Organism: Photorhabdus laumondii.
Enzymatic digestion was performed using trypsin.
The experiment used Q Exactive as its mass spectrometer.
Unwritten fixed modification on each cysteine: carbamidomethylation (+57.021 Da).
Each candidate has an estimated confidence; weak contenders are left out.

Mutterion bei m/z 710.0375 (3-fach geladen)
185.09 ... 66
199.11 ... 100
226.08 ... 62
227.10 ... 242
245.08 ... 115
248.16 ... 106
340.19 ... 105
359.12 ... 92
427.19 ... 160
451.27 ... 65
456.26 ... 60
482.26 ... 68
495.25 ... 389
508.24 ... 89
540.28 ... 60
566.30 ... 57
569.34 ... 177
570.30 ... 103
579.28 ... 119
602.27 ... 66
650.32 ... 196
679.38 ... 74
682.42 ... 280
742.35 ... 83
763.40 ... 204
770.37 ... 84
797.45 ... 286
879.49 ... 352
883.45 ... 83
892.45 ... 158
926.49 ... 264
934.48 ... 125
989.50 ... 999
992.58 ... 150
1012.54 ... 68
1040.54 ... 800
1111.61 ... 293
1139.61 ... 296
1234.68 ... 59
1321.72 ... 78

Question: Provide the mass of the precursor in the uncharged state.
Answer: The value is 2127.091 Da, the product of (m/z − 1.00728) and 3.

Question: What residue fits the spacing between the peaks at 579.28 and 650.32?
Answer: Observed difference: 71.04. Matching residue: alanine (A). Residue mass: 71.04.

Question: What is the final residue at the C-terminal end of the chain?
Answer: Lysine, K.

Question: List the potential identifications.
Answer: RLGELIDENVPEIAAMETK (firm, 99%)

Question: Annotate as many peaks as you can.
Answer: int PE-CO (199.11), int PE (227.10), int DE (245.08), y2+ (248.16), int PEI (340.19), int DEN (359.12), b4+ (456.26), int PEIAA (482.26), y9++ (495.25), y4+ (508.24), b5+ (569.34), b10++ (570.30), y5+ (579.28), y6+ (650.32), b6+ (682.42), y7+ (763.40), b7+ (797.45), y8+ (892.45), b8+ (926.49), y9+ (989.50), a9+ (1012.54), b9+ (1040.54), a10+ (1111.61), b10+ (1139.61)